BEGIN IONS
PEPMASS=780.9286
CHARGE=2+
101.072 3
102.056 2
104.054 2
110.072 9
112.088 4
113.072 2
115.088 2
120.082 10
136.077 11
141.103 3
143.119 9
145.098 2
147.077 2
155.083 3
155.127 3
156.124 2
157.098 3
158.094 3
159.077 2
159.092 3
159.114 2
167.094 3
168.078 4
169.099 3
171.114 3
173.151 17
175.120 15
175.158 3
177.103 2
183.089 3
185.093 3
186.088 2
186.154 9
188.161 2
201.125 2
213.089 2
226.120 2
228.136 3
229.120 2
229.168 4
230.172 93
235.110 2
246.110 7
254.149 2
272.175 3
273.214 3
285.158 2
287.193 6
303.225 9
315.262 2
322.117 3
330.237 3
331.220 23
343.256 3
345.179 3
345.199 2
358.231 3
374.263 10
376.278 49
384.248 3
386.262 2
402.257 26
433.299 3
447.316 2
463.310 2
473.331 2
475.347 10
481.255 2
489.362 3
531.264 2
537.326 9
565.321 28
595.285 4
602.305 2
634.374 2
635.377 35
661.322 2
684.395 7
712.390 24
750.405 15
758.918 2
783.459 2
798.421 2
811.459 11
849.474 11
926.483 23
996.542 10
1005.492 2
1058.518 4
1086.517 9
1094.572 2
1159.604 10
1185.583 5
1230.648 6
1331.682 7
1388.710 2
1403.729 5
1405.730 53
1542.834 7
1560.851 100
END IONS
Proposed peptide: (+229.16)-TAYFVDC(+57.02)VK(+229.16) - 99%
Mods: a TMT 6/10/11-plex tag on the N-terminus, carbamidomethylation on C7 and a TMT 6/10/11-plex tag on K9; Intensity explained: 66%; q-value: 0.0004; Source protein: Arginine/lysine/ornithine decarboxylase (ldcC, Q0K7L5)
Assignments: 1560.85 prec; 230.17 tag ion; 376.28 y1; 635.38 y3; 565.32 b3; 402.26 b2; 712.39 b4; 926.48 b6; 331.22 b1; 750.41 y4; 849.47 y5; 811.46 b5; 136.08 imm Y; 996.54 y6; 374.26 a2; 475.35 y2; 120.08 imm F; 1159.60 y7; 1086.52 b7; 537.33 a3; 303.23 a1; 684.40 a4; 1230.65 y8; 1185.58 b8; 1058.52 a7; 384.25 b2-H2O; 783.46 a5; 235.11 internal-AY

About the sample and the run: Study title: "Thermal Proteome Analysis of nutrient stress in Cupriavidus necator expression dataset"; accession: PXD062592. The sample derives from Cupriavidus necator H16. Experimental condition: strain: H16; material: cells. Protein cleavage by trypsin. The peptides were measured on Q Exactive. The peak lists were processed by MaxQuant, which moves fragments of known charge to their 1+ m/z.